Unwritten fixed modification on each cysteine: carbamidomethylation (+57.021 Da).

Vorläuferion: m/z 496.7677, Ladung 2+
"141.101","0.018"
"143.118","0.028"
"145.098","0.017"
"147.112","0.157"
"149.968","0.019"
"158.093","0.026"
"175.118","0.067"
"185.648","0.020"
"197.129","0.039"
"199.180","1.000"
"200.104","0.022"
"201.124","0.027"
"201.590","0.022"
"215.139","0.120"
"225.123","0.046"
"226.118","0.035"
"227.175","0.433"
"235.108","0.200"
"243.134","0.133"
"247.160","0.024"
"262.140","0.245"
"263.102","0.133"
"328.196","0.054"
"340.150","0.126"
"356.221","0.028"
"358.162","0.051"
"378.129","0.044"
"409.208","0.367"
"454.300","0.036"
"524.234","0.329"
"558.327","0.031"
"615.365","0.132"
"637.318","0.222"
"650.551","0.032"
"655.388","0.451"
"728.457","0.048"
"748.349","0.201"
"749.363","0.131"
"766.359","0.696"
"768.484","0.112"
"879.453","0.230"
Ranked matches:
- LLEIDFDK [0.99]
Chemical formula: C46H73N9O15 | Cleavages seen: 7 of 7 | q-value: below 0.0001 | From protein: Ribosomal RNA small subunit methyltransferase J (rsmJ, Q6MQB7) | Position in protein: 64-71 | Species: Bdellovibrio bacteriovorus | Order not shown by the fragments: none
Labelled peaks:
ion	m/z
y1	147.112
y2	262.140
y3	409.208
y4	524.234
y5	637.318
y6	766.359
y7	879.453
b2	227.175
b3	356.221
y6-H2O	748.349
a2	199.180
internal-LE-CO	215.139
internal-LE-H2O	225.123
internal-DF-CO	235.108
internal-LE	243.134
internal-DF	263.102
internal-EID-H2O	340.150
internal-EID	358.162
internal-DFD	378.129

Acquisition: Sample details: organism: Bdellovibrio bacteriovorus; material: cells; extract: whole cell extract; method: Q Exactive, HCD, 120 min gradient. Protease used: trypsin. Fragmentation method: HCD.